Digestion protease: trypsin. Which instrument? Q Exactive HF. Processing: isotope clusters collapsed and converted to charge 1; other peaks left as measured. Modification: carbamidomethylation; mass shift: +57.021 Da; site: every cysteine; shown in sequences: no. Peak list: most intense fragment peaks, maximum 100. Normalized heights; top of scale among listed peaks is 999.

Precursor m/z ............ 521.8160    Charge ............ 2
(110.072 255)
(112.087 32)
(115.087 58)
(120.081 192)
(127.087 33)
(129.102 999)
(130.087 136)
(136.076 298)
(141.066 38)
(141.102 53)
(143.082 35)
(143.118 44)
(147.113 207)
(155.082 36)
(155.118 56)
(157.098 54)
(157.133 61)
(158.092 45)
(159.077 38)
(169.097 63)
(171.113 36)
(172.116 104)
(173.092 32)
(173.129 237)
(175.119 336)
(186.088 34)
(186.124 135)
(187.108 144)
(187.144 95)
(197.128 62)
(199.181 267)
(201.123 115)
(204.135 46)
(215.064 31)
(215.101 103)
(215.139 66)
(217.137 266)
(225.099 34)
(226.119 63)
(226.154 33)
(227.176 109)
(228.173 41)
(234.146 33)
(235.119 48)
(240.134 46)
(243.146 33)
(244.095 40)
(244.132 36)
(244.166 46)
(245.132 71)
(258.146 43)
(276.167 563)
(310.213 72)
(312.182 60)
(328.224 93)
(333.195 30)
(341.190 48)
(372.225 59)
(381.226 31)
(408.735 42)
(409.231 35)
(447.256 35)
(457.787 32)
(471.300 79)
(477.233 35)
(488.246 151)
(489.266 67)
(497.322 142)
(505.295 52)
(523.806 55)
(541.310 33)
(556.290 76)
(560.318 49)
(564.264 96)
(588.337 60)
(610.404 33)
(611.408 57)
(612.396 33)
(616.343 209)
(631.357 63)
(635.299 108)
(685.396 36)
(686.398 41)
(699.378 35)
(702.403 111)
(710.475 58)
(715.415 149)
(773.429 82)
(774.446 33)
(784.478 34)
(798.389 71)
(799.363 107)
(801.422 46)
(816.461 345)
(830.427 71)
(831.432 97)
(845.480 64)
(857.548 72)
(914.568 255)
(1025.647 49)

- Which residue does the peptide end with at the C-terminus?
  R (arginine).

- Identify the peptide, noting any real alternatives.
  LITVKPDTR
ID confidence: very strong

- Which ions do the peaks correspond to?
  imm(R-NH3) 112.087 | y1-NH3 158.092 | y1 175.119 | a2 199.181 | b2 227.176 | y2 276.167 | b3-H2O 310.213 | b3 328.224 | y7^2 408.735 | y4 488.246 | y5 616.343 | y6 715.415 | y7 816.461

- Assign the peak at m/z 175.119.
  The ion observed at m/z 175.119 is y1. It represents the last residue (R), charge 1+.

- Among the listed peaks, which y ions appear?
  y1, y2, y4, y5, y6 and y7.

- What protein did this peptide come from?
  CBS domain-containing protein (LOC100835895, I1GNK1), residues 141 to 149.

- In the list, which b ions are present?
  b2 and b3.